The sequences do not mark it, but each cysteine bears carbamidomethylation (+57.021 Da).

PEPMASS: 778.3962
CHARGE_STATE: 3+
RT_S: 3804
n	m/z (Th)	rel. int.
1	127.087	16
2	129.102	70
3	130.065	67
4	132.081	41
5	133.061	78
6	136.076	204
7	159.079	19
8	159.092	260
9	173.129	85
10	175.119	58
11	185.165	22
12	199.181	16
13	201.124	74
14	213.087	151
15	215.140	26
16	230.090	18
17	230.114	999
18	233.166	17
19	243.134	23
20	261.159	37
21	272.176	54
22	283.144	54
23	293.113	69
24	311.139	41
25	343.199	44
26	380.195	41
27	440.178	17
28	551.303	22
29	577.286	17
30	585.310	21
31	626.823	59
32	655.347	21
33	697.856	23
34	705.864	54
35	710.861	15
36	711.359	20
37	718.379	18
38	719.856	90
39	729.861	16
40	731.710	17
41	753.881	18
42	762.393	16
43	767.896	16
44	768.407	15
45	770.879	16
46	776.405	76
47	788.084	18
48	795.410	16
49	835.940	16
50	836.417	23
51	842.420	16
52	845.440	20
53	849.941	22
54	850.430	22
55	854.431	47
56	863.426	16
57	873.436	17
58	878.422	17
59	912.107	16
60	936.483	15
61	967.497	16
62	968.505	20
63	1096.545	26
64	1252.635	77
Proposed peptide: EIHSCKVLEGVWIFYELPN
Confidence in the match: 0.99
Modified residues: only the fixed ones | Matched intensity: 73% | Protein: Gamma-crystallin S (CRYGS, P22914) | Taxon: Homo sapiens | Specificity: one end was not made by the enzyme
Peak identities: y1 133.061; y2 230.114; y3 343.199; b2 243.134; b3 380.195; b7 854.431; b8 967.497; b9 1096.545; b10^2+ 577.286; b11 1252.635; b11^2+ 626.823; b12^2+ 719.856; b13^2+ 776.405; b14^2+ 849.941; y2-NH3 213.087; y7-NH3 878.422; y14-NH3^2+ 845.440; b7-H2O 836.417; b12-H2O^2+ 710.861; b12-NH3^2+ 711.359; b13-NH3^2+ 767.896; a2 215.140; int IF-CO 233.166; int IF 261.159; int FY-CO 283.144; int YE 293.113; int FY 311.139; int FYE 440.178; imm(Y) 136.076; imm(W) 159.092

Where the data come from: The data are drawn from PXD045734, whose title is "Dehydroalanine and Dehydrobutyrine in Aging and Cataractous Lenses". Material from Homo sapiens was analysed. The peptides result from digestion with trypsin. Spectra were recorded on Q Exactive using HCD fragmentation.